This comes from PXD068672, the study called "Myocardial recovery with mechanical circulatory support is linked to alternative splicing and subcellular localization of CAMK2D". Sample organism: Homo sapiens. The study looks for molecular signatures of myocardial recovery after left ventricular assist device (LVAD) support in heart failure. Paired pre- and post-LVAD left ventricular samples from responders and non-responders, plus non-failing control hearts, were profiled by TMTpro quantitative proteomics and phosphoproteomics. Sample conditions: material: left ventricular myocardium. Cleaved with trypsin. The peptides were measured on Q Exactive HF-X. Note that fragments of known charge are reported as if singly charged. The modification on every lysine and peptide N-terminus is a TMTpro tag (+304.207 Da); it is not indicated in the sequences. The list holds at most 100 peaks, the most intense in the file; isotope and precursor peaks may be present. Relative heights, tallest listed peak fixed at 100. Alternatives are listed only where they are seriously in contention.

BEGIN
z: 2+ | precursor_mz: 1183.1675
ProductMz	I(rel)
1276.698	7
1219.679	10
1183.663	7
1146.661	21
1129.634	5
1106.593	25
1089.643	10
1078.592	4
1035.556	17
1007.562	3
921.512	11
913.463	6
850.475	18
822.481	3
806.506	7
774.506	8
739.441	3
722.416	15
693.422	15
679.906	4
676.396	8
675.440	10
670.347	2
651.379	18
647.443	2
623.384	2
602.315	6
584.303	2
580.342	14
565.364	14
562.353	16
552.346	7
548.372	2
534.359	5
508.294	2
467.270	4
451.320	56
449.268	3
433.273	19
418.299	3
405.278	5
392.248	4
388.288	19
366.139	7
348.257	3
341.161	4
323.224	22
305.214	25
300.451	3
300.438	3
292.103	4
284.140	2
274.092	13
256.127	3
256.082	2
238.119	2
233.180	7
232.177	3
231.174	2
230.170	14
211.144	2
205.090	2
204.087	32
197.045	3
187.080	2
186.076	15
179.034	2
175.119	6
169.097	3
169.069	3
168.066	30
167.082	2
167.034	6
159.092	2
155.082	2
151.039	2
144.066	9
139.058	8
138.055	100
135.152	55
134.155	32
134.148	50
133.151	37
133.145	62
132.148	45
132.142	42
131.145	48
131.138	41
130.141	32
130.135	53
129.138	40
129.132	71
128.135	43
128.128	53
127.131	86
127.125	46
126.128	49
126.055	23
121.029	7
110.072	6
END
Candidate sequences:
1) QFAAQANAIGPWIQNK (99%)
Molecular formula: C96[13C]14H171N25[15N]4O28 | Error: +0.2 ppm | Intensity explained: 73% | Backbone bonds with an ion: 14 of 15 | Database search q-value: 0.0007 | Observed mass: 2364.320 Da | Order not fixed by the main ion series: P11-W12
Fragment assignments: 126.128 (tag reporter); 127.125 (tag reporter); 127.131 (tag reporter); 128.128 (tag reporter); 128.135 (tag reporter); 129.132 (tag reporter); 129.138 (tag reporter); 130.135 (tag reporter); 130.141 (tag reporter); 131.138 (tag reporter); 131.145 (tag reporter); 132.142 (tag reporter); 132.148 (tag reporter); 133.145 (tag reporter); 133.151 (tag reporter); 134.148 (tag reporter); 134.155 (tag reporter); 135.152 (tag reporter); 159.092 (imm. W); 305.214 (cleaved tag); 341.161 (internal GPW); 405.278 (a_1); 433.273 (b_1); 451.320 (y_1); 552.346 (a_2); 565.364 (y_2); 580.342 (b_2); 623.384 (a_3); 651.379 (b_3); 676.396 (y_3-NH3); 693.422 (y_3); 722.416 (b_4); 806.506 (y_4); 822.481 (a_5); 850.475 (b_5); 921.512 (b_6); 1007.562 (a_7); 1035.556 (b_7); 1078.592 (a_8); 1089.643 (y_6); 1106.593 (b_8); 1129.634 (y_7-NH3); 1146.661 (y_7); 1219.679 (b_9); 1276.698 (b_10)